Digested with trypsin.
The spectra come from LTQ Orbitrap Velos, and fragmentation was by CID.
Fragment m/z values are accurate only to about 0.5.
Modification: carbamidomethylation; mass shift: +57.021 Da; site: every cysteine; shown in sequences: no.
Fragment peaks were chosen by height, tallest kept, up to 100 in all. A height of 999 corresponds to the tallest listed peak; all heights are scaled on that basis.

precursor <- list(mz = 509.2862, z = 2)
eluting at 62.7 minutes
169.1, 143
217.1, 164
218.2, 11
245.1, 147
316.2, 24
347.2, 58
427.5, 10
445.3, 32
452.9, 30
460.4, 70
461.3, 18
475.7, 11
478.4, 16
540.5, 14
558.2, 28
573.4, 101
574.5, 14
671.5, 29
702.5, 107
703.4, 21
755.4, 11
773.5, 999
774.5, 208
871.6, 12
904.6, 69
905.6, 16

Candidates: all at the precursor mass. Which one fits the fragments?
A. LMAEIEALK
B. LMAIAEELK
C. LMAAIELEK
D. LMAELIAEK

Best fit: D
Series b and y, matched ions: 11 for A, 7 for B, 7 for C and 13 for D.

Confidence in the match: 99%
Identified fragments: 217.1 a2, 245.1 b2, 316.2 b3, 347.2 y3, 445.3 b4, 452.9 y8++, 460.4 y4, 461.3 y4 iso1, 558.2 b5, 573.4 y5, 574.5 y5 iso1, 671.5 b6, 702.5 y6, 703.4 y6 iso1, 773.5 y7, 774.5 y7 iso1, 871.6 b8, 904.6 y8, 905.6 y8 iso1